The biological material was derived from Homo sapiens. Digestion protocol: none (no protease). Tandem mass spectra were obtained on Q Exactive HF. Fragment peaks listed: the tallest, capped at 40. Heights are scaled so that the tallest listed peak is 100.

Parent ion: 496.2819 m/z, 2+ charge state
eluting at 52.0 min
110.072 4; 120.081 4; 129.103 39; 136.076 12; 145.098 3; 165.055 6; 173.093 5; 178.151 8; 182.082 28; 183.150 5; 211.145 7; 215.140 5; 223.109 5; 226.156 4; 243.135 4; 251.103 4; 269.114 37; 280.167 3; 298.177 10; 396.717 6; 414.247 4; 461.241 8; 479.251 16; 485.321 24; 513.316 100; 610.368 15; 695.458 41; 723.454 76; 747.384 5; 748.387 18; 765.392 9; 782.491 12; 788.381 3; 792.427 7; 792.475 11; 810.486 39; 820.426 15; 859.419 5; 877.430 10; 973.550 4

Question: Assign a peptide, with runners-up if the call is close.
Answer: RVTGVPLSY - 0.99

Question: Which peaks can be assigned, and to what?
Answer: Imm-Y 136.076; y1 182.082; int(PL-CO) 183.150; int(PL) 211.145; y2-H2O 251.103; y2 269.114; int(PLS-H2O) 280.167; int(PLS) 298.177; b4 414.247; y4-H2O 461.241; y4 479.251; a5 485.321; b5 513.316; b6 610.368; a7 695.458; b7 723.454; a8 782.491; b8-H2O 792.475; b8 810.486

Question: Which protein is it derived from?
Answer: DNA polymerase delta catalytic subunit (POLD1, P28340), residues 537 to 545.

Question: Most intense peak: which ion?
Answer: You are looking at b5 at m/z 513.316, which corresponds to the first 5 residues (RVTGV), charge 1+.

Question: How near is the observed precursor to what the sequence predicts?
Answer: Using the theoretical m/z of 496.2822, one obtains an error of -0.6 ppm.

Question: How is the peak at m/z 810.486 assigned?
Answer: The peak at m/z 810.486 comes from b8, that is, the first 8 residues (RVTGVPLS), charge 1+.